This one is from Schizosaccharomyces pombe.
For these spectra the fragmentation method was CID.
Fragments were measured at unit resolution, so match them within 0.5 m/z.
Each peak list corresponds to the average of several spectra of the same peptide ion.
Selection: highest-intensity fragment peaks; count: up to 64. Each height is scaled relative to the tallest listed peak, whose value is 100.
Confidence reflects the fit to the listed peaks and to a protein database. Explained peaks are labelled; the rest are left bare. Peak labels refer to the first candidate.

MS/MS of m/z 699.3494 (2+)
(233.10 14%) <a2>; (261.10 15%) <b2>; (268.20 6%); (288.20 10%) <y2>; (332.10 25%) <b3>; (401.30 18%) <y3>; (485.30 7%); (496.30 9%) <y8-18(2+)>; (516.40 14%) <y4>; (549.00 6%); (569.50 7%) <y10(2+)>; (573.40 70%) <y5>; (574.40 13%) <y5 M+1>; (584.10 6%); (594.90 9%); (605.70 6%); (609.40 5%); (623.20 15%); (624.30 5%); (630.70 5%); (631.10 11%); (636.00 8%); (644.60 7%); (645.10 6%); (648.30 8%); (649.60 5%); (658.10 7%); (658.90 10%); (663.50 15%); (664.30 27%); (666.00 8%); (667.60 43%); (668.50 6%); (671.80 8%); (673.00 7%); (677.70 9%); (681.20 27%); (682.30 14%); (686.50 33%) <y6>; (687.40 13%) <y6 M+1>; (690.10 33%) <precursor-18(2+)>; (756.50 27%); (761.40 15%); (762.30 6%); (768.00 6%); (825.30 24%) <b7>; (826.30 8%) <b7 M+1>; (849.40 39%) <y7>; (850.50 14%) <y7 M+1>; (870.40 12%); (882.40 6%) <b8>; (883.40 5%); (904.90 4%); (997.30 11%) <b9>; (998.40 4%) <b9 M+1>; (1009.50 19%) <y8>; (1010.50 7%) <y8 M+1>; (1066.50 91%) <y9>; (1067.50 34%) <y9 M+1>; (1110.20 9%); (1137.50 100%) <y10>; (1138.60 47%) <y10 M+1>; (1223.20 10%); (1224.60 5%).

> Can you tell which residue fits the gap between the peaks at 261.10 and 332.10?
They sit 71.00 apart, and that matches alanine (A) (residue mass 71.04).

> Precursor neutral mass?
Result 1396.684 Da; calc: (m/z − 1.00728) × 2.

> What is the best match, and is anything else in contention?
M(ox)IAGC(cam)YLGDILR
Probability: 99%
Other candidates: none

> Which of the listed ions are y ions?
y2, y3, y4, y5, y6, y7, y8, y9 and y10.

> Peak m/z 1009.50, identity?
For m/z 1009.50, the assignment is y8: the last 8 residues (CYLGDILR), charge 1+.

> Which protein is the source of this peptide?
Hexokinase-1 (hxk1, Q09756), residues 304 to 315.